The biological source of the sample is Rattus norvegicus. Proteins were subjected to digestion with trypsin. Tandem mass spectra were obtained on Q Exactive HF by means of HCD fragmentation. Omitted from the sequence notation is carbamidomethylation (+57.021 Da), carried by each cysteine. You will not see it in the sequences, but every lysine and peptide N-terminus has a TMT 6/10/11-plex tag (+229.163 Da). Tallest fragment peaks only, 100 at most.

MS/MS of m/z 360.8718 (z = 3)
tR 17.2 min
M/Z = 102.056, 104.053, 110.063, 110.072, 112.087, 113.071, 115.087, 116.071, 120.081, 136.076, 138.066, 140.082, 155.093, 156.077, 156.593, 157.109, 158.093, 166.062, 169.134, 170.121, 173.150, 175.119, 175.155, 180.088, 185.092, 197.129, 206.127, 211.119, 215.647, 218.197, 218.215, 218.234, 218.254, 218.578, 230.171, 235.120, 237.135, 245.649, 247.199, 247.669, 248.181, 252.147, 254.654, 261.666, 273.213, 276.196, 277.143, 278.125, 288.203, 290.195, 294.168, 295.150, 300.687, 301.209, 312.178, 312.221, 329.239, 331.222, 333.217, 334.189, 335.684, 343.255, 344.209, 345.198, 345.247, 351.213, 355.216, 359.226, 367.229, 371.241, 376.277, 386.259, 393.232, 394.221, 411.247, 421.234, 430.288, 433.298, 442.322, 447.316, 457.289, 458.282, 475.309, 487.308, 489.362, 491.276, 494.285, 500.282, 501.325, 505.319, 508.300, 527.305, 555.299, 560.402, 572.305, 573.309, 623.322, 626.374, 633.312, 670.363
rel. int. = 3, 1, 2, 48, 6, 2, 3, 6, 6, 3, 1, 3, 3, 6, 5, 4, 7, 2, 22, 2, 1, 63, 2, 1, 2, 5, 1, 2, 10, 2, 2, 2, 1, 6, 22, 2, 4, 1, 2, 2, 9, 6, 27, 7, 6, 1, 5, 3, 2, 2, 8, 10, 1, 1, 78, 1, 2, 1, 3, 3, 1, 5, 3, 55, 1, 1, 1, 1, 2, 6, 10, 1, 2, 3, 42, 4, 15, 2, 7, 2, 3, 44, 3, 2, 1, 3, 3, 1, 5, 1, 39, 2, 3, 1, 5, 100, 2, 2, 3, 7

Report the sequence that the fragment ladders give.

Precursor (3+) at m/z 360.8718: neutral mass 1079.594 Da.

y ions in order from the C-terminus, measured from water plus a proton (19.018):
y1 175.119: +156.101 = R
y2 312.178: +137.059 = H
y3 411.247: +99.069 = V
y4 508.300: +97.053 = P
y5 623.322: +115.022 = D
Step from the last y ion to MH+: 457.28 = possibly D + L/I, or E + V, after taking off the terminal +229.16 (order not shown)

b fragments, read from the N-terminus, starting with one proton (1.007):
b1 345.198: +344.191 = D with the terminal +229.16
b2 458.282: +113.084 = L/I
b3 573.309: +115.027 = D
b4 670.363: +97.054 = P
Remainder from the last b ion to MH+ minus water: 392.23 = an unread stretch

Matched to DIDPVHR, 1079.593 Da calc. The masses do not tell L from I, so that choice is not read from the ladders.

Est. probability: 0.99
Marked peaks:
* 110.07 = imm(H)
* 112.09 = imm(R-NH3)
* 156.59 = y2²⁺
* 157.11 = y1-H2O
* 158.09 = y1-NH3
* 169.13 = internal PV-CO
* 175.12 = y1
* 197.13 = internal PV
* 206.13 = y3²⁺
* 230.17 = tag ion
* 237.14 = internal VH
* 254.65 = y4²⁺
* 294.17 = y2-H2O
* 295.15 = y2-NH3
* 312.18 = y2
* 334.19 = internal PVH
* 345.20 = b1
* 394.22 = y3-NH3
* 411.25 = y3
* 430.29 = a2
* 458.28 = b2
* 491.28 = y4-NH3
* 508.30 = y4
* 555.30 = b3-H2O
* 573.31 = b3
* 623.32 = y5
* 670.36 = b4